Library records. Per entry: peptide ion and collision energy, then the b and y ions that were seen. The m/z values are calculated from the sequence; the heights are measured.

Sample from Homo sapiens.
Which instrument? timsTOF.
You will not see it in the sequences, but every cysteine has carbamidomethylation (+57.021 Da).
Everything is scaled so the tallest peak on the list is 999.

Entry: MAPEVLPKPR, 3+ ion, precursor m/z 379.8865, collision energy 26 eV
> (272.17 459) "y2"
> (400.27 247) "y3"
> (468.29 309) "y8^2+"
> (497.32 999) "y4"
> (610.40 532) "y5"
> (709.47 316) "y6"
> (838.51 289) "y7"
> (935.57 228) "y8"

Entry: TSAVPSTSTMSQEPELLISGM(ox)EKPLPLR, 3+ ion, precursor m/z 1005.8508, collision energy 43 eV
> (260.12 714) "b3"
> (359.19 664) "b4"
> (595.39 434) "y5"
> (644.33 490) "b7"
> (832.40 298) "b9"
> (852.53 323) "y7"
> (854.99 596) "y15^2+"
> (919.51 403) "y16^2+"
> (963.45 335) "b10"
> (983.54 422) "y17^2+"
> (1027.05 391) "y18^2+"
> (1092.57 348) "y19^2+"
> (1186.61 261) "y21^2+"
> (1280.65 527) "y23^2+"
> (1329.18 999) "y24^2+"

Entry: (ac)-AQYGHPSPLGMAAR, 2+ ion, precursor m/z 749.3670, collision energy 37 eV
> (242.11 294) "b2"
> (317.19 215) "y3"
> (405.18 165) "b3"
> (448.23 444) "y4"
> (462.20 306) "b4"
> (505.26 190) "y5"
> (599.26 429) "b5"
> (696.31 352) "b6"
> (715.39 340) "y7"
> (783.34 89) "b7"
> (802.42 288) "y8"
> (899.48 999) "y9"
> (993.48 205) "b9"
> (1036.54 181) "y10"
> (1050.50 147) "b10"
> (1093.56 153) "y11"
> (1252.58 178) "b12"
> (1256.62 101) "y12"
> (1323.61 254) "b13"
> (1384.68 153) "y13"

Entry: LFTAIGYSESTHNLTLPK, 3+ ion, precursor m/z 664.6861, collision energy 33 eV
> (244.17 596) "y2"
> (261.16 359) "b2"
> (286.19 224) "y5^2+"
> (357.25 749) "y3"
> (362.21 999) "b3"
> (411.75 557) "y7^2+"
> (433.24 429) "b4"
> (458.30 615) "y4"
> (505.79 737) "y9^2+"
> (546.33 269) "b5"
> (570.31 320) "y10^2+"
> (571.38 250) "y5"
> (613.82 929) "y11^2+"
> (685.42 397) "y6"
> (695.35 589) "y12^2+"
> (723.86 839) "y13^2+"
> (780.41 602) "y14^2+"
> (815.93 320) "y15^2+"
> (822.48 346) "y7"
> (866.45 659) "y16^2+"
> (923.53 307) "y8"
> (1010.56 263) "y9"
> (1139.61 179) "y10"
> (1226.64 352) "y11"
> (1389.70 307) "y12"
> (1446.72 218) "y13"

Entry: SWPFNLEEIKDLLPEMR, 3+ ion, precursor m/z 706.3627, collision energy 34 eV
> (274.12 288) "b2"
> (306.16 250) "y2"
> (532.25 403) "y4"
> (645.34 312) "y5"
> (686.86 476) "y11^2+"
> (758.42 341) "y6"
> (873.45 461) "y7"
> (873.96 192) "y14^2+"
> (922.48 999) "y15^2+"
> (1001.54 245) "y8"

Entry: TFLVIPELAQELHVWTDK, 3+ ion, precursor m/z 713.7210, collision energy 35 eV
> (249.12 346) "b2"
> (362.21 412) "b3"
> (363.19 599) "y3"
> (461.28 489) "b4"
> (549.27 313) "y4"
> (574.36 324) "b5"
> (648.34 538) "y5"
> (670.35 461) "y11^2+"
> (746.41 439) "b13^2+"
> (783.40 999) "y13^2+"
> (785.39 922) "y6"
> (839.94 263) "y14^2+"
> (889.48 368) "y15^2+"
> (946.02 818) "y16^2+"
> (1027.52 220) "y8"
> (1155.58 412) "y9"

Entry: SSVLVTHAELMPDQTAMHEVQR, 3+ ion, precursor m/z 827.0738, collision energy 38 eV
> (387.22 451) "b4"
> (656.31 999) "y11^2+"
> (799.39 540) "y6"
> (870.43 564) "y7"
> (878.41 894) "y15^2+"
> (924.48 395) "b9"
> (971.47 435) "y8"
> (997.46 403) "y17^2+"
> (1099.53 298) "y9"
> (1214.56 250) "y10"

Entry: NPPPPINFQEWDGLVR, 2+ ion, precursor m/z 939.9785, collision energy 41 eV
> (309.16 821) "b3"
> (406.21 681) "b4"
> (444.29 541) "y4"
> (503.26 252) "b5"
> (616.35 896) "b6"
> (730.39 448) "b7"
> (745.40 579) "y6"
> (874.44 794) "y7"
> (1002.50 999) "y8"
> (1134.56 467) "b10"
> (1149.57 299) "y9"
> (1263.61 458) "y10"
> (1376.70 486) "y11"
> (1435.66 579) "b12"
> (1473.75 439) "y12"
> (1570.80 392) "y13"
> (1667.85 560) "y14"

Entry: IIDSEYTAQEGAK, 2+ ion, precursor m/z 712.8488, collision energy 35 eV
> (275.17 703) "y3"
> (342.20 316) "b3"
> (404.21 999) "y4"
> (429.23 958) "b4"
> (532.27 877) "y5"
> (558.28 336) "b5"
> (603.31 510) "y6"
> (704.36 581) "y7"
> (822.39 591) "b7"
> (867.42 724) "y8"
> (996.46 958) "y9"
> (1083.50 683) "y10"
> (1198.52 632) "y11"
> (1311.61 897) "y12"

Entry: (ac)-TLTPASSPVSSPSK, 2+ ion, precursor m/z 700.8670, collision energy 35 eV
> (234.14 679) "y2"
> (331.20 999) "y3"
> (526.29 321) "b5"
> (700.35 684) "b7"
> (701.38 641) "y7"
> (875.45 271) "y9"
> (1043.54 284) "y11"
> (1070.54 530) "b11"

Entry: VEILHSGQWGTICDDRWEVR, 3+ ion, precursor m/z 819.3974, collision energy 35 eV
> (229.12 999) "b2"
> (342.20 363) "b3"
> (373.21 710) "y5^2+"
> (592.35 414) "b5"
> (679.38 284) "b6"
> (796.87 517) "y12^2+"
> (889.41 534) "y14^2+"
> (932.92 488) "y15^2+"
> (934.44 585) "b16^2+"
> (1001.45 431) "y16^2+"
> (1057.99 193) "y17^2+"
> (1092.00 340) "b18^2+"
> (1107.56 176) "b10"
> (1114.54 477) "y18^2+"

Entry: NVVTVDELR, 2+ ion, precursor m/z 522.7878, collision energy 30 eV
> (288.20 455) "y2"
> (313.19 492) "b3"
> (414.23 195) "b4"
> (417.25 379) "y3"
> (532.27 263) "y4"
> (631.34 189) "y5"
> (732.39 464) "y6"
> (831.46 999) "y7"
> (930.53 254) "y8"

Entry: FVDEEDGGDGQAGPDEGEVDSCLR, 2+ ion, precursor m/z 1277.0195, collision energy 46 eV
> (448.23 487) "y3"
> (535.27 999) "y4"
> (735.28 199) "b6"
> (749.36 165) "y6"
> (792.30 148) "b7"
> (935.43 207) "y8"
> (964.35 326) "b9"
> (1149.43 140) "b11"
> (1220.47 461) "b12"
> (1277.49 428) "b13"
> (1404.61 385) "y13"